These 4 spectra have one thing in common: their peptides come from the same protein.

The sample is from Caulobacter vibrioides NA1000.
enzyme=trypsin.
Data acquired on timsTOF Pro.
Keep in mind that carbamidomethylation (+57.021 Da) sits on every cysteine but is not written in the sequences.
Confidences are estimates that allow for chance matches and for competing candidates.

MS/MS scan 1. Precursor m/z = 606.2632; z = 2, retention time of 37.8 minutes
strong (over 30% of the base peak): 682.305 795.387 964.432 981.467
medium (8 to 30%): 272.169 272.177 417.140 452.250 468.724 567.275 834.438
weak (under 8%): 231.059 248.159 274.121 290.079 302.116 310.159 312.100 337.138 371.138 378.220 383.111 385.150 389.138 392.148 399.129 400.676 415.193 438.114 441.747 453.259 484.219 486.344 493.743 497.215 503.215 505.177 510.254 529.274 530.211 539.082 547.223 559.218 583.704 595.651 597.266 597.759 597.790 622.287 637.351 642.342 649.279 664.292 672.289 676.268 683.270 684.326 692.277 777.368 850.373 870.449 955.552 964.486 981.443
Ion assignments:
248.159,y2 +TK
452.250,y4 +GF
567.275,y5 +N[Deamidated]
682.305,y6 +D
795.387,y7 +I
981.467,y8 +W
231.059,b2 +DD
417.140,b3 +W
664.292,y6-H2O
777.368,y7-H2O
964.432,y8-NH3
399.129,b3-H2O
What it could be:
  DDWIDN[Deamidated]GFTK (secure, 99%)

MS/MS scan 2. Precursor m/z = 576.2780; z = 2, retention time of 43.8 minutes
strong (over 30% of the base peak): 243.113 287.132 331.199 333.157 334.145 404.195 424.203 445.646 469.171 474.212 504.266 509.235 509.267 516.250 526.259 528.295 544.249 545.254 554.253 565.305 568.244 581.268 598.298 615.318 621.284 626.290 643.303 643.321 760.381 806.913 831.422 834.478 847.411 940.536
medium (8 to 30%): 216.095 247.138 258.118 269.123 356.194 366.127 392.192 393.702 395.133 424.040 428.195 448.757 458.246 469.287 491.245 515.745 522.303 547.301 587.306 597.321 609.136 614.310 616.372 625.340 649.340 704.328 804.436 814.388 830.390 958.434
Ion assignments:
509.235,y5
216.095,b2 +NT
287.132,b3 +A
544.249,b5 +WA
643.321,b6 +V
847.411,b8 +FG
269.123,b3-H2O
626.290,b6-NH3
830.390,b8-NH3
958.434,b9-NH3
What it could be:
  NTAWAVFGQAS (secure, 99%)

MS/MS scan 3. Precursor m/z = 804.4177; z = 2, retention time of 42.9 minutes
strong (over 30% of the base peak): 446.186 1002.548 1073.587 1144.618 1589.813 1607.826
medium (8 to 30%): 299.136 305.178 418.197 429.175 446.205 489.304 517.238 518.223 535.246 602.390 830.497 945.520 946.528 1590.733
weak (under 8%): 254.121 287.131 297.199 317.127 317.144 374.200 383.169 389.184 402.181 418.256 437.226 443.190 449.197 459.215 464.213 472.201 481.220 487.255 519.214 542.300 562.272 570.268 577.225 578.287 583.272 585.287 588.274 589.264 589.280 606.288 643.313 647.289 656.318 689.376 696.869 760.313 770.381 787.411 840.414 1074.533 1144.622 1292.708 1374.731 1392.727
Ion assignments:
305.178,y3 +SAK
489.304,y5 +AL
602.390,y6 +L
830.497,y8 +DI
945.520,y9 +D
1002.548,y10 +G
1073.587,y11 +A
1144.622,y12 +A
1392.727,y14 +TF
696.869,y14^2+
317.144,b3 +QST
464.213,b4 +F
535.246,b5 +A
606.288,b6 +A
1374.731,y14-H2O
299.136,b3-H2O
446.205,b4-H2O
517.238,b5-H2O
518.223,b5-NH3
588.274,b6-H2O
589.264,b6-NH3
760.313,b8-H2O
1607.826,parent
What it could be:
  QSTFAAGDDILALSAK (secure, 99%)

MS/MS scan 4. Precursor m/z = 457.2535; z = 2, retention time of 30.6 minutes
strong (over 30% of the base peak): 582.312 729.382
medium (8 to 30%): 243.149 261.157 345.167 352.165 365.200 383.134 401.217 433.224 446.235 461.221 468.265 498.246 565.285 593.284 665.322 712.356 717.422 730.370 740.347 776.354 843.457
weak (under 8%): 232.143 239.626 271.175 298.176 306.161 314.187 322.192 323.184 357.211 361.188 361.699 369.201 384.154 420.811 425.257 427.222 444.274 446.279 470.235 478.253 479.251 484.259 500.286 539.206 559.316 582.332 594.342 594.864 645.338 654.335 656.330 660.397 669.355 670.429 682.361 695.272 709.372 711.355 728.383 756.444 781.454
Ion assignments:
232.143,y2 +GR
369.201,y3 +H
468.265,y4 +V
582.312,y5 +N
729.382,y6 +F
365.200,y6^2+
446.235,b4
682.361,b6 +VH
565.285,y5-NH3
712.356,y6-NH3
314.187,b3-H2O
361.188,b7-H2O^2+
498.246,FNVH internal
What it could be:
  ALFNVHGR (secure, 98%)

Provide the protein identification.
TonB-dependent receptor (CCNA_02048, A0A0H3C9P0).

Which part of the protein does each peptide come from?
QSTFAAGDDILALSAK (68-83), DDWIDNGFTK (215-224), ALFNVHGR (251-258), NTAWAVFGQAS (407-417).

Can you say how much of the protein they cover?
Of the 726 residues in the protein, the peptides cover 45, or 6%.